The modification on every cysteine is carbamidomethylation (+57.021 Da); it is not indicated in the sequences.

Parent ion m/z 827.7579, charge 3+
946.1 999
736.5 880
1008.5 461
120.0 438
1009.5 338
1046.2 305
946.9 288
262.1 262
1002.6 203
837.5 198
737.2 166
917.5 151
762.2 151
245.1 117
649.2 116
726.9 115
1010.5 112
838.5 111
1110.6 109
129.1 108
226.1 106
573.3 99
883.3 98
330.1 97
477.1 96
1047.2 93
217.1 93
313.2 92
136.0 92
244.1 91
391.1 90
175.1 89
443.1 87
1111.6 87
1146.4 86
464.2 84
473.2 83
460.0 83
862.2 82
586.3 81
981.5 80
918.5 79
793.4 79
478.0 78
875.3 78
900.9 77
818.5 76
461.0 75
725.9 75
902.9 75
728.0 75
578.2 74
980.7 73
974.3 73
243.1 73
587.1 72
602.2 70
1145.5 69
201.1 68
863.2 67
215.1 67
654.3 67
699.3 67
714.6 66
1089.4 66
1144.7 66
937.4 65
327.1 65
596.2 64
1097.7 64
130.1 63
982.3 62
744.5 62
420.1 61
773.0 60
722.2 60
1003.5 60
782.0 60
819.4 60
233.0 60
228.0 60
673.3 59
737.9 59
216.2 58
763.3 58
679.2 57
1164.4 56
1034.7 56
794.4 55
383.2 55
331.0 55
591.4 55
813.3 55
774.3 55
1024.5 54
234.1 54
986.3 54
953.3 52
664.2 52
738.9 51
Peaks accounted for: 175.1 [y1] | 473.2 [y4] | 586.3 [y5] | 699.3 [y6] | 1008.5 [y9] | 736.5 [y13++] | 837.5 [y15++] | 917.5 [y16++] | 946.1 [y17++] | 1002.6 [y18++] | 1046.2 [y19++] | 1110.6 [y20++] | 262.1 [b2] | 391.1 [b3] | 591.4 [b5] | 1097.7 [b20++] | 244.1 [b2-H2O] | 245.1 [b2-NH3] | 460.0 [b4-H2O] | 573.3 [b5-H2O or y10++] | 120.0 [Imm-F] | 1009.5 [y9 isotope]
Putative peptide: FNESLGCSDPQTHPVLIIGQLR
Est. probability: 0.99
Modifications: only the fixed ones
Formula: C108H173N31O34S
Monoisotopic mass: 2480.2482 Da
Precursor mass error: +1.5 ppm
Protein match: Granny smith, isoform F (grsm, A0A0C4FEI8)
Protein's organism: Drosophila melanogaster
Precursor neutral mass: 2480.252 Da
Order not fixed by the main ion series: F1-N2, S8-D9, P10-H13, P14-L16, G19-Q20

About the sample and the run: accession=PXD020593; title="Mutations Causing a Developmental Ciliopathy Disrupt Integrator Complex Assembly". The study's record names Drosophila melanogaster and Homo sapiens. Peptides were produced with trypsin as the protease. Spectra from Orbitrap Fusion. The fragment scans are low resolution (about ±0.5 m/z).